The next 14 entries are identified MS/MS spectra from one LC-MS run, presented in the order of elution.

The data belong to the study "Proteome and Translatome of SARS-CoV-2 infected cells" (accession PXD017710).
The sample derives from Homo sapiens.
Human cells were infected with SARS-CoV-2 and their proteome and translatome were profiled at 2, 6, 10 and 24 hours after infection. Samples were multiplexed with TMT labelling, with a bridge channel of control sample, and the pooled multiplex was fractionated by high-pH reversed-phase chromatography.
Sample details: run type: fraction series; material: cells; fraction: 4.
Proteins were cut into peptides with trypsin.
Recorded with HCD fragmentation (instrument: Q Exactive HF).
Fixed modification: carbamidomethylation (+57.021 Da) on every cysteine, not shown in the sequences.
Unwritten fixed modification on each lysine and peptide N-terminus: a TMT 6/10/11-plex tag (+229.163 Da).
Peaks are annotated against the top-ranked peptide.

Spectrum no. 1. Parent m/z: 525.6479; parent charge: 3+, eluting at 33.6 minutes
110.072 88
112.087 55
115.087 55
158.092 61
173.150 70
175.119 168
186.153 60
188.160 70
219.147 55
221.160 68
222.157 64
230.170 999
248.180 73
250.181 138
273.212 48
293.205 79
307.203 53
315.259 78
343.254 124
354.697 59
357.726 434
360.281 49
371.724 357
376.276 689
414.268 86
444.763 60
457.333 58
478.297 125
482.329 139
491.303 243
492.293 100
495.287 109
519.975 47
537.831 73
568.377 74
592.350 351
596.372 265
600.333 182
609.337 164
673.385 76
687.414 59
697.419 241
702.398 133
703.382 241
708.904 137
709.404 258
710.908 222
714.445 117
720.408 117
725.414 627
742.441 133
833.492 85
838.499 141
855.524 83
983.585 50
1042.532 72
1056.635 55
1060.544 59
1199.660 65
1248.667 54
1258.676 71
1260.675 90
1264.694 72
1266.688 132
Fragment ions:
- y1 +K, 376.276
- y2 +D, 491.303
- y3 +T, 592.350
- y4 +Q, 720.408
- y5 +L, 833.492
- b1 +L, 343.254
- b2^2 +R, 250.181
- b3^2 +N, 307.203
- b4 +E, 742.441
- b4^2, 371.724
- b5 +L, 855.524
- b6 +Q, 983.585
- b6^2, 492.293
- b8 +TD, 1199.660
- b8^2, 600.333
- y4-18, 702.398
- y4-17, 703.382
- b2-17, 482.329
- b3-17, 596.372
- b4-17, 725.414
- b5-17, 838.499
- a1, 315.259
- a4, 714.445
- precursor-17^3, 519.975
- immonium R-17, 112.087
- tag ion, 230.170
Call: LRNELQTDK
Reliability: 0.99
Other contenders: none in contention
Modifications: only the fixed ones
Formula: C62[13C]8H121N17[15N]2O21
Measured neutral mass: 1573.922 Da

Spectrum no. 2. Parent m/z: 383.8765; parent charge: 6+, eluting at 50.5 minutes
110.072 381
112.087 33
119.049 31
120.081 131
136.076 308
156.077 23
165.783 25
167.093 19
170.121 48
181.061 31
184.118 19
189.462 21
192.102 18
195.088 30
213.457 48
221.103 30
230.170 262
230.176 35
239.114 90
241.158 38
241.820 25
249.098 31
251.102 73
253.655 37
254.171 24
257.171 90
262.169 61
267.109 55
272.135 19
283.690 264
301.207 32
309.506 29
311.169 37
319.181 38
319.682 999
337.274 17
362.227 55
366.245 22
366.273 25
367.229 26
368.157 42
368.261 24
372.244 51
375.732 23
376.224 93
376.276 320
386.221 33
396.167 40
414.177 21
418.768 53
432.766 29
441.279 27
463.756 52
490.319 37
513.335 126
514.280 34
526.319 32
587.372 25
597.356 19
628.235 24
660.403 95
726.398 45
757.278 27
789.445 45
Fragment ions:
- y1 +K, 376.276
- y2 +H, 513.335
- y2^2, 257.171
- y3 +F, 660.403
- y4 +E, 789.445
- y5^2 +H, 463.756
- y5^3, 309.506
- y6^2 +T, 514.280
- b1 +H, 367.229
- b1^2, 184.118
- b2^2 +R, 262.169
- b3^2 +D, 319.682
- b3^3, 213.457
- b4^2 +I, 376.224
- b5^2 +L, 432.766
- y4-18^2, 386.221
- b2-17^2, 253.655
- b3-17^2, 311.169
- int TH-18, 221.103
- int TH, 239.114
- int HE-18, 249.098
- int HE, 267.109
- int RD, 272.135
- int THE, 368.157
- int HEF-18, 396.167
- int HEF, 414.177
- immonium H, 110.072
- immonium R-17, 112.087
- immonium F, 120.081
- immonium Y, 136.076
- tag ion, 230.170
Call: HRDILQDYTHEFHK with an M+1 precursor
Reliability: 0.99
Other contenders: none in contention
Modifications: only the fixed ones
Formula: C98[13C]8H159N27[15N]2O28
Measured neutral mass: 2297.215 Da (M+1 peak)

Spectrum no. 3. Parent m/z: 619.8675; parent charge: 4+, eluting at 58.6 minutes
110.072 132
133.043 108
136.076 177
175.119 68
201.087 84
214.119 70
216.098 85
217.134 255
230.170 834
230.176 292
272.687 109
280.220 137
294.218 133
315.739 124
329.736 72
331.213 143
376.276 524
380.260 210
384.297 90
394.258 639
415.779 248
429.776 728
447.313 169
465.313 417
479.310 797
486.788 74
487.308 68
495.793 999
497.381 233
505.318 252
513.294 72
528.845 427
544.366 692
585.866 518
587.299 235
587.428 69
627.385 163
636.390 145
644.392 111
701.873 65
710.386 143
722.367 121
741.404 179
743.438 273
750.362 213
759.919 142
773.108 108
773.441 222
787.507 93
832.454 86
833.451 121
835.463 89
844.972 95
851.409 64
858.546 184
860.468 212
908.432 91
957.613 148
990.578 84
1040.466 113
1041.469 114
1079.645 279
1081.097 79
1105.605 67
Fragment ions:
- y1 +K, 376.276
- y2 +E, 505.318
- y3^2 +R, 331.213
- y6 +ISE, 990.578
- y6^2, 495.793
- y7 +D, 1105.605
- y10^2 +NTV, 710.386
- y11^2 +V, 759.919
- y13^2 +AV, 844.972
- b1 +K, 587.428
- b1^2, 294.218
- b2^2 +A, 329.736
- b3 +E, 787.507
- b3^2, 394.258
- b4 +A, 858.546
- b4^2, 429.776
- b5 +V, 957.613
- b5^2, 479.310
- b6^2 +V, 528.845
- b7^2 +N, 585.866
- b8^2 +T, 636.390
- b10^2 +VD, 743.438
- y2-18, 487.308
- y3-17, 644.392
- y4-17, 773.441
- y5-17, 860.468
- y6-18^2, 486.788
- y10-17^2, 701.873
- b8-18^2, 627.385
- int AE, 201.087
- int VN, 214.119
- int NT, 216.098
- tag ion, 230.170
Call: KAEAVVNTVDISEREK with an M+1 precursor
Reliability: 0.99
Other contenders: none in contention
Modifications: only the fixed ones
Formula: C99[13C]12H190N25[15N]3O34
Measured neutral mass: 2475.441 Da (M+1 peak)

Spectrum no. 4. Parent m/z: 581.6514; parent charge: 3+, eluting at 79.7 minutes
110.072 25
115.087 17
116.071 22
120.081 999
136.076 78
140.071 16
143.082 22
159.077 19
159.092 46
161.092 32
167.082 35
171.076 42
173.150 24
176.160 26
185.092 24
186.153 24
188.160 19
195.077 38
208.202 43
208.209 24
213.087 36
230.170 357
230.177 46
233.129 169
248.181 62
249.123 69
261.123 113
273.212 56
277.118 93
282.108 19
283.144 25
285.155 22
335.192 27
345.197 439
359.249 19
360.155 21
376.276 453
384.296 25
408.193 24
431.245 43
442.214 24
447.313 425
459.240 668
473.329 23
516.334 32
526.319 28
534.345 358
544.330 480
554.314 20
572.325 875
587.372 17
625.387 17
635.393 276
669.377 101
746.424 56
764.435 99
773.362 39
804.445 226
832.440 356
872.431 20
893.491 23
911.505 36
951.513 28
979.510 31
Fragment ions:
- y1 +K, 376.276
- y2 +A, 447.313
- y3 +S, 534.345
- y4 +T, 635.393
- y5 +E, 764.435
- y6 +F, 911.505
- b1 +N(+0.98), 345.197
- b2 +N, 459.240
- b3 +I, 572.325
- b4 +P, 669.377
- b5 +Y, 832.440
- b6 +F, 979.510
- y1-17, 359.249
- y3-18, 516.334
- y5-18, 746.424
- y6-18, 893.491
- b2-17, 442.214
- b3-18, 554.314
- a2, 431.245
- a3, 544.330
- a5, 804.445
- a6, 951.513
- int SA, 159.077
- int PY-28, 233.129
- int FE-28, 249.123
- int PY, 261.123
- int FE, 277.118
- int PYF, 408.193
- immonium F, 120.081
- immonium Y, 136.076
- tag ion, 230.170
Call: N(+0.98)NIPYFETSAK
Reliability: 0.98
Other contenders: none in contention
Modifications: deamidation on N1
Formula: C74[13C]8H125N15[15N]2O24
Measured neutral mass: 1741.932 Da

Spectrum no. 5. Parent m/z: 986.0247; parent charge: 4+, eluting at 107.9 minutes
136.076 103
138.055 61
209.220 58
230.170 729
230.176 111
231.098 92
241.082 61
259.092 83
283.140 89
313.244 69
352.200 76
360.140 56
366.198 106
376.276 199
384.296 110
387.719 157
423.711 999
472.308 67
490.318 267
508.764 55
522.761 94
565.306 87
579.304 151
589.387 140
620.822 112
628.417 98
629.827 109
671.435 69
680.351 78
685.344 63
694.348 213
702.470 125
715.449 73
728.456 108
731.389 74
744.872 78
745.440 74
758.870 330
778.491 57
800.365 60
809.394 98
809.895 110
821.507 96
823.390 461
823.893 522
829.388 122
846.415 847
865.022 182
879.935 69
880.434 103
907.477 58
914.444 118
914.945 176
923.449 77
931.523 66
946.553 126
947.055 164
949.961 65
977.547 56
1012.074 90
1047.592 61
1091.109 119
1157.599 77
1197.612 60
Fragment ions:
- y1 +K, 376.276
- y2 +N, 490.318
- y3 +V, 589.387
- y4 +L, 702.470
- y8^2, 671.435
- y9^2 +N, 728.456
- y11^2 +SV, 821.507
- y12^2 +S, 865.022
- y13^2 +Y, 946.553
- y14^2 +M, 1012.074
- y15^2 +A, 1047.592
- y16^2 +S, 1091.109
- b4, 731.389
- b4^2, 366.198
- b5 +D, 846.415
- b5^2, 423.711
- b7^2 +PT, 522.761
- b8 +L, 1157.599
- b8^2, 579.304
- b9^2 +T, 629.827
- b10^2 +E, 694.348
- b11^2 +E, 758.870
- b12^2 +E, 823.390
- b13^2 +I, 879.935
- b14^2 +S, 923.449
- y2-18, 472.308
- b5-17, 829.388
- b9-18^2, 620.822
- b10-18^2, 685.344
- b14-18^2, 914.444
- b15-18^2, 949.961
- int TE, 231.098
- int EE-18, 241.082
- int EE, 259.092
- int PGQ, 283.140
- int TEE, 360.140
- immonium Y, 136.076
- tag ion, 230.170
- b12^2 13C, 823.893
- b13^2 13C, 880.434
- b14-18^2 13C, 914.945
- y13^2 13C, 947.055
Call: SREEDPTLTEEEISAMYSSVNKPGQLVNK with an M+2 precursor
Reliability: 0.99
Other contenders: none in contention
Modifications: only the fixed ones
Formula: C161[13C]12H283N40[15N]3O58S
Measured neutral mass: 3940.070 Da (M+2 peak)

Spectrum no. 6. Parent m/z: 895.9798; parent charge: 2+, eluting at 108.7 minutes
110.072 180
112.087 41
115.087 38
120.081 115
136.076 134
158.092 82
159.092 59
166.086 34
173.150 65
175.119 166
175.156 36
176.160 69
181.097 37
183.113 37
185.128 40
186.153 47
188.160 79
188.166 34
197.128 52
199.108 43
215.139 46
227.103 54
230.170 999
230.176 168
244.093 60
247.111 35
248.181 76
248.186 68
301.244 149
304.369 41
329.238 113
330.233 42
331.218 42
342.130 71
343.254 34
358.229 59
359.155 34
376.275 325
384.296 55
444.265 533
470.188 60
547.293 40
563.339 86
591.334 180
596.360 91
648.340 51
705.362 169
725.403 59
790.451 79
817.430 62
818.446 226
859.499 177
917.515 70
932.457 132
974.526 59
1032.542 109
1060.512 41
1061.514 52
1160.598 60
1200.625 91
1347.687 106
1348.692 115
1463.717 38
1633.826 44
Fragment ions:
- y1 +R, 175.119
- y8, 859.499
- y9 +D, 974.526
- y11 +PQ(+0.98), 1200.625
- y12 +F, 1347.687
- b1 +V, 329.238
- b2 +D, 444.265
- b3 +F, 591.334
- b5 +PQ(+0.98), 817.430
- b6 +D, 932.457
- b7 +Q, 1060.512
- y1-17, 158.092
- a1, 301.244
- a3, 563.339
- int PQ(+0.98)D, 342.130
- int PQ(+0.98)DQ, 470.188
- immonium R-17, 112.087
- immonium F, 120.081
- tag ion, 230.170
- b7 13C, 1061.514
- y12 13C, 1348.692
Call: VDFPQ(+0.98)DQLTALTGR
Reliability: 0.98
Other contenders: none in contention
Modifications: deamidation on Q5
Formula: C76[13C]4H128N19[15N]O26
Measured neutral mass: 1789.945 Da

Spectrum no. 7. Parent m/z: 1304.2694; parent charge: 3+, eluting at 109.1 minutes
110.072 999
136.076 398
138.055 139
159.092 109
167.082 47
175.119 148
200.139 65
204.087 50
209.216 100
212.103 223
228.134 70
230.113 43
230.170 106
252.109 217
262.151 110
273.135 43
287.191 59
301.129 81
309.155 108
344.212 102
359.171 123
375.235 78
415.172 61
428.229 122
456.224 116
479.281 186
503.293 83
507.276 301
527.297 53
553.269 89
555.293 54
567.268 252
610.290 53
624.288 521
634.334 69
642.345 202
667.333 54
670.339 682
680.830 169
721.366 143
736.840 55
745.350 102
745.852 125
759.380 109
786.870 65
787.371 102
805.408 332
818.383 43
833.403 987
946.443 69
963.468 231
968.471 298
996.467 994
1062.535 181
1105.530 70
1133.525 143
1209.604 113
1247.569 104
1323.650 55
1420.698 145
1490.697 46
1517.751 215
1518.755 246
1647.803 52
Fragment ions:
- y1 +R, 175.119
- y2 +S, 262.151
- y3 +L, 375.235
- y4 +Q, 503.293
- y5 +M, 634.334
- y6 +S, 721.366
- y8 +QN, 963.468
- y9 +V, 1062.535
- y10 +F, 1209.604
- y11 +N, 1323.650
- y12 +P, 1420.698
- y13 +P, 1517.751
- y13^2, 759.380
- b1 +G, 287.191
- b2 +G, 344.212
- b3 +Y, 507.276
- b4 +Y, 670.339
- b5 +Y, 833.403
- b6 +Y, 996.467
- b7 +H, 1133.525
- b7^2, 567.268
- b8 +N, 1247.569
- b8^2, 624.288
- b9^2 +L, 680.830
- b10^2 +E, 745.350
- y5-17^2, 309.155
- y7-17, 818.383
- y8-17, 946.443
- b10-17^2, 736.840
- b11-18^2, 786.870
- a3, 479.281
- a4, 642.345
- a5, 805.408
- a6, 968.471
- a7, 1105.530
- int NL-28, 200.139
- int PN, 212.103
- int NL, 228.134
- int TQ, 230.113
- int HN, 252.109
- int YH-28, 273.135
- int YH, 301.129
- int PNF, 359.171
- int YHN, 415.172
- int PPNF, 456.224
- int PPNFV, 555.293
- immonium H, 110.072
- immonium Y, 136.076
- immonium W, 159.092
- tag ion, 230.170
- b10^2 13C, 745.852
- b11-18^2 13C, 787.371
- y13 13C, 1518.755
Call: GGYYYYHNLETQEGGWDEPPNFVQNSMQLSR with an M+2 precursor
Reliability: 0.99
Other contenders: none in contention
Modifications: only the fixed ones
Formula: C172[13C]4H247N44[15N]O55S
Measured neutral mass: 3909.786 Da (M+2 peak)

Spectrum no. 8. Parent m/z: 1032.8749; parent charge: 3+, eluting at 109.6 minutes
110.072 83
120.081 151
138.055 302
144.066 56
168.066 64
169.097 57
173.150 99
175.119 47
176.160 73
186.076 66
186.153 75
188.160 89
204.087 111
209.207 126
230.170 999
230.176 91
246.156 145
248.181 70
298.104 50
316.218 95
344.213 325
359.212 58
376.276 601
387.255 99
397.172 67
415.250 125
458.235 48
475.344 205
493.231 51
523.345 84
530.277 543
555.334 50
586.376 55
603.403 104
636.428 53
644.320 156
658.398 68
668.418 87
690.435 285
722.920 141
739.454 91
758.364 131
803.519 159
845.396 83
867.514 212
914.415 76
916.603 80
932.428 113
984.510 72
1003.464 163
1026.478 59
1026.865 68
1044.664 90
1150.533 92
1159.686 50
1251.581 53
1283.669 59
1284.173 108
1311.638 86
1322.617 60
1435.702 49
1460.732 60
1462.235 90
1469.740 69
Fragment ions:
- y1 +K, 376.276
- y2 +V, 475.344
- y3 +Q, 603.403
- y4 +S, 690.435
- y5 +L, 803.519
- y6 +L, 916.603
- y7 +Q, 1044.664
- y8 +D, 1159.686
- y9^2 +R, 658.398
- y10^2 +E, 722.920
- y21^2, 1283.669
- b1 +N, 344.213
- b2 +A, 415.250
- b3 +D, 530.277
- b4 +N, 644.320
- b5 +N, 758.364
- b6 +S, 845.396
- b7 +S, 932.428
- b8 +A, 1003.464
- b9 +F, 1150.533
- b10 +T, 1251.581
- b11 +A, 1322.617
- b12 +L, 1435.702
- b17^2, 1026.478
- y3-17, 586.376
- b7-18, 914.415
- a1, 316.218
- a2, 387.255
- precursor-17^3, 1026.865
- immonium F, 120.081
- tag ion, 230.170
- y21^2 13C, 1284.173
Call: NADNNSSAFTALSEERDQLLSQVK with an M+1 precursor
Reliability: 0.99
Other contenders: none in contention
Modifications: only the fixed ones
Formula: C125[13C]8H217N35[15N]2O47
Measured neutral mass: 3095.603 Da (M+1 peak)

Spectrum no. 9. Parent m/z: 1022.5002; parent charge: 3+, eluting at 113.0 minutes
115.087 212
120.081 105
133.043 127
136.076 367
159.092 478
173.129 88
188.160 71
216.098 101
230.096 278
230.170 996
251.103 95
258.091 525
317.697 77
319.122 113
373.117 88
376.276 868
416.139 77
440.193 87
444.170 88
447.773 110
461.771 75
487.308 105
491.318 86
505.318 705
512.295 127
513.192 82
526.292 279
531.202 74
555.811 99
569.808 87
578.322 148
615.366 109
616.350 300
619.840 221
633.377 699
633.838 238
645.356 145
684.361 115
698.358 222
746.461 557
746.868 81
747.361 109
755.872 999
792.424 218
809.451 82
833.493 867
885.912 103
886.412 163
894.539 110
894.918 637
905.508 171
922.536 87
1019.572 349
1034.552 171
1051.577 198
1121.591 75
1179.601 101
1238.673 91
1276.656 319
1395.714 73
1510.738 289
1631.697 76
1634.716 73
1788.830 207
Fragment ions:
- y1 +K, 376.276
- y2 +E, 505.318
- y3 +Q, 633.377
- y4 +L, 746.461
- y5 +S, 833.493
- y6 +W, 1019.572
- y7 +C, 1179.601
- y8 +P, 1276.656
- b4, 809.451
- b5 +L, 922.536
- b5^2, 461.771
- b6 +E, 1051.577
- b6^2, 526.292
- b7^2 +S, 569.808
- b8^2 +Q, 633.838
- b9 +E, 1395.714
- b9^2, 698.358
- b10 +D, 1510.738
- b10^2, 755.872
- b12 +YD, 1788.830
- b12^2, 894.918
- y2-18, 487.308
- y3-18, 615.366
- y3-17, 616.350
- b3-17, 645.356
- b4-17, 792.424
- b5-17, 905.508
- b6-17, 1034.552
- b7-17, 1121.591
- b10-18^2, 746.868
- b10-17^2, 747.361
- b12-18^2, 885.912
- b12-17^2, 886.412
- a5, 894.539
- int SQ, 216.098
- int PC-28, 230.096
- int PC, 258.091
- int DPC, 373.117
- int PCW, 444.170
- int PCWS, 531.202
- immonium F, 120.081
- immonium C(cam), 133.043
- immonium Y, 136.076
- immonium W, 159.092
- tag ion, 230.170
Call: FREFLESQEDYDPCWSLQEK with an M+1 precursor
Reliability: 0.99
Other contenders: none in contention
Modifications: only the fixed ones
Formula: C132[13C]8H204N30[15N]2O43S
Measured neutral mass: 3064.479 Da (M+1 peak)

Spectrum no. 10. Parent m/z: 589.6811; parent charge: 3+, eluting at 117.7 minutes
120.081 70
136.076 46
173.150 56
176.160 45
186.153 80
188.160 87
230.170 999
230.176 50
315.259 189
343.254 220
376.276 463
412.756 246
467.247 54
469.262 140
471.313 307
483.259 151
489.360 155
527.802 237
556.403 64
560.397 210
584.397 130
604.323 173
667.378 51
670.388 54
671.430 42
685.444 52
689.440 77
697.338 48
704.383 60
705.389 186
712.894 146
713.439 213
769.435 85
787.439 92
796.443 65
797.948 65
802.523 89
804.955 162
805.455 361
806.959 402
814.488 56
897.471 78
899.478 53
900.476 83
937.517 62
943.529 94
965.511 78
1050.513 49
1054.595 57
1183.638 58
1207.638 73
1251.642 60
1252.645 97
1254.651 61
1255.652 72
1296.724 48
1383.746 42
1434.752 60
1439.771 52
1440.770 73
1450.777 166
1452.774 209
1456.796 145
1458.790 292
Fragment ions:
- y1 +K, 376.276
- y2 +L, 489.360
- y3 +A, 560.397
- y5^2 +IE(+21.98), 412.756
- y7 +TE, 1054.595
- y7^2, 527.802
- y8 +E, 1183.638
- y9 +L, 1296.724
- y10^2 +Q, 712.894
- b1 +L, 343.254
- b2 +Q, 471.313
- b3 +L, 584.397
- b4 +E, 713.439
- b5 +T, 814.488
- b6 +E, 943.529
- b8 +IE(+21.98), 1207.638
- y10-17^2, 704.383
- a1, 315.259
- a3, 556.403
- a4, 685.444
- tag ion, 230.170
Call: LQLETEIEALK with a sodium ion in place of a proton (+21.982 Da) (unlocalised)
Reliability: 0.90
Other contenders: none in contention
Measured neutral mass: 1766.021 Da

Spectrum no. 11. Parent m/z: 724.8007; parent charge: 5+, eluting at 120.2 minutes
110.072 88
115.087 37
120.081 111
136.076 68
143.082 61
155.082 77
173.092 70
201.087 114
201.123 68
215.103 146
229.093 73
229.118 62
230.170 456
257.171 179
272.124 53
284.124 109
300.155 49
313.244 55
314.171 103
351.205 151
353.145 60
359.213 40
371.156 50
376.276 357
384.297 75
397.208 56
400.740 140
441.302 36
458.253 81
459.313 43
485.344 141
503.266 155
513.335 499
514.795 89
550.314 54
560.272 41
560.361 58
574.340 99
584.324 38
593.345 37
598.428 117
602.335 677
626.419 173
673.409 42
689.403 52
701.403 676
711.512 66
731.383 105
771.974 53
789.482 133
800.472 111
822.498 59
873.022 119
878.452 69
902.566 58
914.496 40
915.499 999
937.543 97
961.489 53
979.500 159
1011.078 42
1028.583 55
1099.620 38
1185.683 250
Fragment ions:
- y1 +K, 376.276
- y2 +H, 513.335
- y2^2, 257.171
- y3 +I, 626.419
- y4 +Y, 789.482
- y5 +L, 902.566
- y8 +PGE, 1185.683
- y8^2, 593.345
- y9^2 +K, 771.974
- y10^2 +T, 822.498
- y11^2 +T, 873.022
- y12^2 +E, 937.543
- y13^2 +F, 1011.078
- b1 +E, 359.213
- b3 +GS, 503.266
- b4 +V, 602.335
- b5 +V, 701.403
- b6 +V, 800.472
- b7 +D, 915.499
- b8 +L, 1028.583
- b9 +A, 1099.620
- b4-18, 584.324
- a4, 574.340
- a5, 673.409
- int AA-28, 115.087
- int AA, 143.082
- int PG, 155.082
- int AE-28, 173.092
- int AE, 201.087
- int DL-28, 201.123
- int VD, 215.103
- int GGN, 229.093
- int DL, 229.118
- int AAE, 272.124
- int PGE, 284.124
- int DLA, 300.155
- int VVD, 314.171
- int PGEL, 397.208
- int TK-18, 441.302
- int TK, 459.313
- int PGELY, 560.272
- int TTK, 560.361
- int ETTK, 689.403
- immonium H, 110.072
- immonium F, 120.081
- immonium Y, 136.076
- tag ion, 230.170
Call: EGSVVVDLAAEAGGNFETTKPGELYIHK with an M+1 precursor
Reliability: 0.98
Other contenders: none in contention
Modifications: only the fixed ones
Formula: C154[13C]12H263N36[15N]3O50
Measured neutral mass: 3618.967 Da (M+1 peak)

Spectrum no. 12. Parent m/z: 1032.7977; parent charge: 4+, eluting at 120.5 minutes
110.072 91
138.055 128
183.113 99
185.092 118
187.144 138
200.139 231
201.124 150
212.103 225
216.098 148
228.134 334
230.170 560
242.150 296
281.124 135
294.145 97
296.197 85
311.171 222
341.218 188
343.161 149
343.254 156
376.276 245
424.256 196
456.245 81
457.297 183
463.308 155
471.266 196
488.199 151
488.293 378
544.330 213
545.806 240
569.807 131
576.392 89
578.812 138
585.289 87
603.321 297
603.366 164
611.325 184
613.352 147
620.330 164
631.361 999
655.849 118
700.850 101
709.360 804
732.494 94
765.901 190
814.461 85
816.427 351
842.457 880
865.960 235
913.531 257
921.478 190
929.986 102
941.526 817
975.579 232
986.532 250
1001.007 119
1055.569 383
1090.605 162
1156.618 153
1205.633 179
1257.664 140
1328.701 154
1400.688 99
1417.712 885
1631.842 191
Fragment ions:
- y1 +K, 376.276
- y2 +S, 463.308
- y3 +L, 576.392
- y4 +R, 732.494
- y6 +NE, 975.579
- y6^2, 488.293
- y7 +D, 1090.605
- y7^2, 545.806
- y8 +D, 1205.633
- y8^2, 603.321
- y10 +PD, 1417.712
- y10^2, 709.360
- y11^2 +I, 765.901
- y12 +T, 1631.842
- y12^2, 816.427
- y13^2 +V, 865.960
- y14^2 +Q, 929.986
- y14^3, 620.330
- y15^2 +I, 986.532
- b1 +I, 343.254
- b2 +N, 457.297
- b3 +S, 544.330
- b4 +S, 631.361
- b6 +PN, 842.457
- b7 +V, 941.526
- b8 +N, 1055.569
- b9 +T, 1156.618
- b10 +T, 1257.664
- b11 +A, 1328.701
- y10-17, 1400.688
- y10-17^2, 700.850
- y14-17^2, 921.478
- b4-18, 613.352
- a4, 603.366
- a6, 814.461
- a7, 913.531
- int VT-18, 183.113
- int SP, 185.092
- int LN-28, 200.139
- int VT, 201.124
- int PN, 212.103
- int NT, 216.098
- int LN, 228.134
- int IQ, 242.150
- int PNV, 311.171
- int LNI, 341.218
- int DLN, 343.161
- int DLNI, 456.245
- tag ion, 230.170
Call: INSSPNVNTTASGVEDLNIIQVTIPDDDNERLSK with an M+1 precursor
Reliability: 0.98
Other contenders: none in contention
Modifications: only the fixed ones
Formula: C169[13C]8H294N46[15N]2O64
Measured neutral mass: 4127.162 Da (M+1 peak)

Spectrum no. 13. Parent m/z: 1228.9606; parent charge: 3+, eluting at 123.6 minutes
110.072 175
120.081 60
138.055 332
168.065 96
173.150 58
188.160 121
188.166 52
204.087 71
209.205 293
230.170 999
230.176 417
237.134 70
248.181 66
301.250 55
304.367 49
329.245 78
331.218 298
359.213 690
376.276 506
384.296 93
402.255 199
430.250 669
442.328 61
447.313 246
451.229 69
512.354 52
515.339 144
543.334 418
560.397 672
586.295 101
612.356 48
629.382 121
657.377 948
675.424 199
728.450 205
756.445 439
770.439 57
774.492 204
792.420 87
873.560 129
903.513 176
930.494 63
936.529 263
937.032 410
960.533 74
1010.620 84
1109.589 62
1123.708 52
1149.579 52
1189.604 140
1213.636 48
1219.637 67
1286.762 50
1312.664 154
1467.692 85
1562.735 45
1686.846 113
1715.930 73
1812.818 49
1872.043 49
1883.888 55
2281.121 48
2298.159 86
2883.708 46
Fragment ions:
- y1 +K, 376.276
- y2 +A, 447.313
- y3 +L, 560.397
- y4 +D, 675.424
- y5 +V, 774.492
- y6 +V, 873.560
- y7 +H, 1010.620
- y8 +I, 1123.708
- y9 +Y, 1286.762
- y15, 1872.043
- y15^2, 936.529
- b1 +E, 359.213
- b2 +A, 430.250
- b3 +L, 543.334
- b4 +N, 657.377
- b5 +V, 756.445
- b6 +F, 903.513
- b7 +G, 960.533
- b9 +ND, 1189.604
- b11 +YD, 1467.692
- b14 +TED, 1812.818
- b26^2, 1562.735
- y11-18^2, 770.439
- a1, 331.218
- a2, 402.255
- a3, 515.339
- a4, 629.382
- a5, 728.450
- int HV, 237.134
- int HVVD, 451.229
- immonium H, 110.072
- immonium F, 120.081
- tag ion, 230.170
- y15^2 13C, 937.032
Call: EALNVFGNDYDTEDGTGVRDYIHVVDLAK with an M+1 precursor
Reliability: 0.99
Other contenders: none in contention
Modifications: only the fixed ones
Formula: C157[13C]8H253N39[15N]2O54
Measured neutral mass: 3683.860 Da (M+1 peak)

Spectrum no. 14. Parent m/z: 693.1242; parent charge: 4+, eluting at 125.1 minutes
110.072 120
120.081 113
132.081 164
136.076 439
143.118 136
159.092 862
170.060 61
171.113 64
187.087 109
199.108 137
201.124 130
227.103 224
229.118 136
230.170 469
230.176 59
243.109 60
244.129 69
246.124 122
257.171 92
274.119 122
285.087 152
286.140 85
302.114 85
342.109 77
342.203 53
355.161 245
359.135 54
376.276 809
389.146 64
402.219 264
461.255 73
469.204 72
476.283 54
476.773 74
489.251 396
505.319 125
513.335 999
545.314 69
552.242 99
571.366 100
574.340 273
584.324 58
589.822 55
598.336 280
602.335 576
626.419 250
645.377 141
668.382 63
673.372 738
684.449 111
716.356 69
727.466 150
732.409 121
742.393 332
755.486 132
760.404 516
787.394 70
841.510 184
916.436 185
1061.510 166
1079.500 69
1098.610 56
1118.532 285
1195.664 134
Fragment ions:
- y1 +K, 376.276
- y2 +H, 513.335
- y2^2, 257.171
- y3 +I, 626.419
- y4 +T, 727.466
- y5 +N, 841.510
- y7 +EQ, 1098.610
- y8 +P, 1195.664
- y8^2, 598.336
- b2 +GD, 402.219
- b3 +S, 489.251
- b4 +L, 602.335
- b5 +A, 673.372
- b6 +S, 760.404
- b8 +WD, 1061.510
- b9 +G, 1118.532
- y6-18^2, 476.283
- y6-17^2, 476.773
- y8-17^2, 589.822
- b4-18, 584.324
- b6-18, 742.393
- a3, 461.255
- a4, 574.340
- a5, 645.377
- a6, 732.409
- int GI-28, 143.118
- int GI, 171.113
- int PE-28, 199.108
- int SL, 201.124
- int PE, 227.103
- int LD, 229.118
- int QN, 243.109
- int SW-28, 246.124
- int SW, 274.119
- int DGI, 286.140
- int WD, 302.114
- int ILD, 342.203
- int PEQ, 355.161
- int WDG, 359.135
- int SWD, 389.146
- int PEQN, 469.204
- immonium H, 110.072
- immonium W, 159.092
- tag ion, 230.170
Call: GDSLASWDGILDLPEQNTIHK with an M+2 precursor
Reliability: 0.99
Other contenders: none in contention
Modifications: only the fixed ones
Formula: C117[13C]8H197N29[15N]2O39
Measured neutral mass: 2768.468 Da (M+2 peak)